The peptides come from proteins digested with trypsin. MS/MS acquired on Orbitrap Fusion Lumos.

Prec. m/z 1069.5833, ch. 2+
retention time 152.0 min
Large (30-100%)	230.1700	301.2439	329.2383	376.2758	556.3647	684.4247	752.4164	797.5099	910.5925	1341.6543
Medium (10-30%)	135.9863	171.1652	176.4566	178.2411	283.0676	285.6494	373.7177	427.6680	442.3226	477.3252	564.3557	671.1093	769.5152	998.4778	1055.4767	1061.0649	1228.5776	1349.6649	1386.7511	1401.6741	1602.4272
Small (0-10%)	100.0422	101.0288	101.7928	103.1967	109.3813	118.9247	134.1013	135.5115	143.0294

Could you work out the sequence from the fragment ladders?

The neutral mass of the precursor (m/z 1069.5833, 2+) is 2137.152 Da.

The y ions, taken from the C-terminus, build up from water plus a proton (19.018):
y1 376.2758: +357.2580 = K(+229.16)
y2 477.3252: +101.0494 = T
y3 564.3557: +87.0305 = S
y5 752.4164: +188.0607 = a gap, perhaps G + M, or S + T
y7 998.4778: +246.0614 = a gap, perhaps D + M
y9 1228.5776: +230.0998 = a gap, perhaps E + T, or M + V
y10 1341.6543: +113.0767 = L/I
MH+ - last y ion: 796.51 = a gap that this step does not resolve

b series (read from the N-terminus; start 1.007, a proton):
b1 329.2383: +328.2310 = V with the terminal +229.16
b2 442.3226: +113.0843 = L/I
b3 556.3647: +114.0421 = N
b4 684.4247: +128.0600 = Q
b5 797.5099: +113.0852 = L/I
b6 910.5925: +113.0826 = L/I
b(n) 1386.7511: +476.1586 = a gap that this step does not resolve

Combined: (+229.16)-VLNQLL[230.0998][246.0614][188.0607]STK(+229.16). These steps give only the mass of each gap. Mass does not tell L from I, so L stands for either.

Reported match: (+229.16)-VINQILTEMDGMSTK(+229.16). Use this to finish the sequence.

TE accounts for the 230.0998 gap (calc. 230.090).
MD accounts for the 246.0614 gap (calc. 246.067).
GM accounts for the 188.0607 gap (calc. 188.062).
Peptide mass: 2137.153 Da (calculated).

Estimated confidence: 99%
Annotated peaks: 230.17 -> intact tag, 301.24 -> a1, 329.24 -> b1, 376.28 -> y1, 442.32 -> b2, 477.33 -> y2, 556.36 -> b3, 564.36 -> y3, 684.42 -> b4, 752.42 -> y5, 769.52 -> a5, 797.51 -> b5, 910.59 -> b6, 998.48 -> y7, 1061.06 -> prec-NH3^2+, 1228.58 -> y9, 1341.65 -> y10, 1386.75 -> b10